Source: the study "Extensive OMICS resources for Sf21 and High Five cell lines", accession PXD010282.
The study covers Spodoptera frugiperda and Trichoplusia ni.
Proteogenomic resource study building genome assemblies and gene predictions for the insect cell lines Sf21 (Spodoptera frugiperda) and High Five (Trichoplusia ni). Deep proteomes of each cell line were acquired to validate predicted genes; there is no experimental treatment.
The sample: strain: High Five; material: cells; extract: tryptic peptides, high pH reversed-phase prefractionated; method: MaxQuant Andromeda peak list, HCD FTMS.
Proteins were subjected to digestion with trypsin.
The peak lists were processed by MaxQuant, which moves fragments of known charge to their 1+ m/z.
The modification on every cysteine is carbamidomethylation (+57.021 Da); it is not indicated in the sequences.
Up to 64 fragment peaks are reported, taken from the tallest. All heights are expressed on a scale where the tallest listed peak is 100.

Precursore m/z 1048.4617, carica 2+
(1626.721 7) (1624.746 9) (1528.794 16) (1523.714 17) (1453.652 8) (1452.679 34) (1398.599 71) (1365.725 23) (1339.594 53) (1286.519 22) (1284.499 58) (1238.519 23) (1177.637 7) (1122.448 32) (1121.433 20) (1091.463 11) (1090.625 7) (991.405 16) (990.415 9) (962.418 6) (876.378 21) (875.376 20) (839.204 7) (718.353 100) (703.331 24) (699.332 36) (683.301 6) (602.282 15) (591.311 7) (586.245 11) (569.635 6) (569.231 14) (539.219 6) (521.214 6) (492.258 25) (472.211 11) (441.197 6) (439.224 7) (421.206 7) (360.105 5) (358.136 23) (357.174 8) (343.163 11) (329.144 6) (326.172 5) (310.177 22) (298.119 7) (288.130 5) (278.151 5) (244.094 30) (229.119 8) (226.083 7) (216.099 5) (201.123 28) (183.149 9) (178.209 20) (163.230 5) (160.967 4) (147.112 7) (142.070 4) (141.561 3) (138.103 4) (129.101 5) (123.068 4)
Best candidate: DINENILYMDGDTYEYK 99%
Molecular formula: C92H134N20O34S; Calculated mass: 2094.9092 Da; Share of listed intensity explained: 36%; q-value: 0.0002; Protein match: RNA polymerase II-associated factor 1 homolog (LOC113499830, A0A7E5W6E9); Protein positions: 272-288; Stretches of unproven order: D1-I2, G11-D12
Matched peaks:
147.11,y1
310.18,y2
439.22,y3
602.28,y4
703.33,y5
875.38,y7
990.42,y8
1121.43,y9
1284.50,y10
1624.75,y13
229.12,b2
343.16,b3
472.21,b4
586.25,b5
699.33,b6
129.10,y1-18
421.21,y3-18
569.23,b5-17
201.12,a2
358.14,int. NEN
876.38,y7 M+1